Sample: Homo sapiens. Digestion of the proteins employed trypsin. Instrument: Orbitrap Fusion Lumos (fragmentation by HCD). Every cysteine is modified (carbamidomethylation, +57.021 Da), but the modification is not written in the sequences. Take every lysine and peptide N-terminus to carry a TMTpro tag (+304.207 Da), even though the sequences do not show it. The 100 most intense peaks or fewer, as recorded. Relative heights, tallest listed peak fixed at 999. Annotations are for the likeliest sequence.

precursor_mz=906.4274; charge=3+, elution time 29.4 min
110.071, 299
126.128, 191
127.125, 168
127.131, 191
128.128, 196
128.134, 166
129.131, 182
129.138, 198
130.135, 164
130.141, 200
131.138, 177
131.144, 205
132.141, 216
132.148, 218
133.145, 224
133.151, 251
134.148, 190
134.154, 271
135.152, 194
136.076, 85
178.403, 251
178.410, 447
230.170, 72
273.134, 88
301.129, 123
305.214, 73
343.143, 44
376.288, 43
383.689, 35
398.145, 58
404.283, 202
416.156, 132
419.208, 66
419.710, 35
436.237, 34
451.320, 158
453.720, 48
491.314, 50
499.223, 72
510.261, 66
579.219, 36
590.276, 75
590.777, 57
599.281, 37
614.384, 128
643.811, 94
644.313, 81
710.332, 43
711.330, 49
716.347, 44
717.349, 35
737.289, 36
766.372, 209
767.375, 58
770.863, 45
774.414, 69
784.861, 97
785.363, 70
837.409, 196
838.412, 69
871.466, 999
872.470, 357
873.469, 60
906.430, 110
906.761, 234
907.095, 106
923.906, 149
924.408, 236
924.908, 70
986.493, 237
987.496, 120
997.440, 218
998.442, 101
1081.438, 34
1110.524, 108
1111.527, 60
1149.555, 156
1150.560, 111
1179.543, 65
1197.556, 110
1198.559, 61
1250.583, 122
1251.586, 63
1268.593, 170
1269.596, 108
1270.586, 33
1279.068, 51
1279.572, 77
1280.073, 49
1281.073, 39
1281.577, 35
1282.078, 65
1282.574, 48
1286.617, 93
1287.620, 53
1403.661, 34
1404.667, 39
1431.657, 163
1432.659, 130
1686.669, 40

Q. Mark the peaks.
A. 451.320 [y1 +K] | 614.384 [y2 +Y] | 774.414 [y3 +C] | 871.466 [y4 +P] | 436.237 [y4++] | 986.493 [y5 +D] | 1149.555 [y6 +Y] | 1286.617 [y7 +H] | 643.811 [y7++] | 404.283 [b1 +V] | 491.314 [b2 +S] | 766.372 [b4 +CD] | 837.409 [b5 +A] | 997.440 [b6 +C] | 1110.524 [b7 +L] | 1197.556 [b8 +S] | 1268.593 [b9 +A] | 1431.657 [b10 +Y] | 784.861 [b11++ +H] | 923.906 [b13++ +YD] | 1179.543 [b8-H2O] | 1250.583 [b9-H2O] | 376.288 [a1] | 1403.661 [a10] | 906.430 [precursor+++] | 273.134 [int(YH-CO)] | 301.129 [int(YH)] | 416.156 [int(HYD)] | 579.219 [int(YHYD)] | 110.071 [Imm-H] | 136.076 [Imm-Y] | 305.214 [intact tag] | 126.128 [tag reporter] | 127.125 [tag reporter] | 127.131 [tag reporter] | 128.128 [tag reporter] | 128.134 [tag reporter] | 129.131 [tag reporter] | 129.138 [tag reporter] | 130.135 [tag reporter] | 130.141 [tag reporter] | 131.138 [tag reporter] | 131.144 [tag reporter] | 132.141 [tag reporter] | 132.148 [tag reporter] | 133.145 [tag reporter] | 133.151 [tag reporter] | 134.148 [tag reporter] | 134.154 [tag reporter] | 135.152 [tag reporter] | 644.313 [y7++ iso1] | 767.375 [b4 iso1] | 785.363 [b11++ iso1] | 838.412 [b5 iso1] | 872.470 [y4 iso1] | 873.469 [y4 iso2] | 906.761 [precursor+++ iso1] | 907.095 [precursor+++ iso2] | 924.408 [b13++ iso1] | 924.908 [b13++ iso2] | 987.496 [y5 iso1] | 998.442 [b6 iso1] | 1111.527 [b7 iso1] | 1150.560 [y6 iso1] | 1198.559 [b8 iso1] | 1251.586 [b9-H2O iso1] | 1269.596 [b9 iso1] | 1287.620 [y7 iso1] | 1404.667 [a10 iso1] | 1432.659 [b10 iso1]

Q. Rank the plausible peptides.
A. VSCDACLSAYHYDPCYK, 0.99

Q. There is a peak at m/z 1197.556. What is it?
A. m/z 1197.556, ion b8, the first 8 residues (VSCDACLS), charge 1+.